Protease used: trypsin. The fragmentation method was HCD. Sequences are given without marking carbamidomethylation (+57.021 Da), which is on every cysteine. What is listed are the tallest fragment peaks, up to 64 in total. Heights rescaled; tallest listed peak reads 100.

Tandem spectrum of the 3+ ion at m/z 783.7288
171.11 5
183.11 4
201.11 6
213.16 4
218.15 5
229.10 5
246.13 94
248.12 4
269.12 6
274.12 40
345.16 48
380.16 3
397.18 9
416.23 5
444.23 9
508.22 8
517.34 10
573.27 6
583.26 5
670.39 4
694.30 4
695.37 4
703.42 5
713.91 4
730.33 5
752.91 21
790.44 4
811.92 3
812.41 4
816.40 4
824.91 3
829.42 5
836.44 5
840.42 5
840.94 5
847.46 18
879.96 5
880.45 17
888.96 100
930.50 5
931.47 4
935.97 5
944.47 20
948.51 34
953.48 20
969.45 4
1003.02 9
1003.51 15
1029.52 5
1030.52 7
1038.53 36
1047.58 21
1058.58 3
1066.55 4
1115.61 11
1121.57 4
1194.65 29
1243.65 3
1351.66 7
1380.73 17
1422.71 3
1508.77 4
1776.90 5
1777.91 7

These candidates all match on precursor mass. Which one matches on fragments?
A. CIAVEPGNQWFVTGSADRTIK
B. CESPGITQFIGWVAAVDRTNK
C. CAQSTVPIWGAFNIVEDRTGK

CIAVEPGNQWFVTGSADRTIK, option A. Ion types: b and y; matched: 21 for A, 0 for B and 0 for C.

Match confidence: near certain
Ion assignments:
517.34: y4
703.42: y6
790.44: y7
847.46: y8
948.51: y9
1047.58: y10
1194.65: y11
1380.73: y12
1508.77: y13
811.92: y14 2+
840.42: y15 2+
1776.90: y16
888.96: y16 2+
953.48: y17 2+
1003.02: y18 2+
1038.53: y19 2+
274.12: b2
345.16: b3
444.23: b4
573.27: b5
969.45: b9
930.50: y9-H2O
879.96: y16-H2O 2+
880.45: y16-NH3 2+
944.47: y17-H2O 2+
1029.52: y19-H2O 2+
246.13: a2
416.23: a4
171.11: internal AV
269.12: internal PGN
397.18: internal PGNQ
583.26: internal PGNQW
730.33: internal PGNQWF
1003.51: y18 2+ M+1
1777.91: y16 M+1